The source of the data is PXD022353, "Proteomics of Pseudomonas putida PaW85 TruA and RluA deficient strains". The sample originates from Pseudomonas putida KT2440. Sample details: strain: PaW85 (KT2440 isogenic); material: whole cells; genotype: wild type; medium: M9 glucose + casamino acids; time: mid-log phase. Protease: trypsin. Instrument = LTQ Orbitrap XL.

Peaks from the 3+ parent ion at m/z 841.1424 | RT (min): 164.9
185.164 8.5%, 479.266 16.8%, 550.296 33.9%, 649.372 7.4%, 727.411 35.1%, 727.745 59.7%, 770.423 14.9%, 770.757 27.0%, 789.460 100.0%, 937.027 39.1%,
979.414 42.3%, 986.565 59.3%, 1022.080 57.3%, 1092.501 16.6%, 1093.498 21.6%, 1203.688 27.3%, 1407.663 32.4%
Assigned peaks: 185.164 = a2 | 479.266 = b4 | 550.296 = b5 | 649.372 = b6 | 727.411 = y20 3+ | 727.745 = y20 3+ iso1 | 770.423 = y21 3+ | 770.757 = y21 3+ iso1 | 789.460 = y7 | 937.027 = y17 2+ | 986.565 = y18 2+ | 1022.080 = y19 2+ | 1203.688 = y11
Best hit: VIEHAVADLEKITGQKPVVTFAR (weak)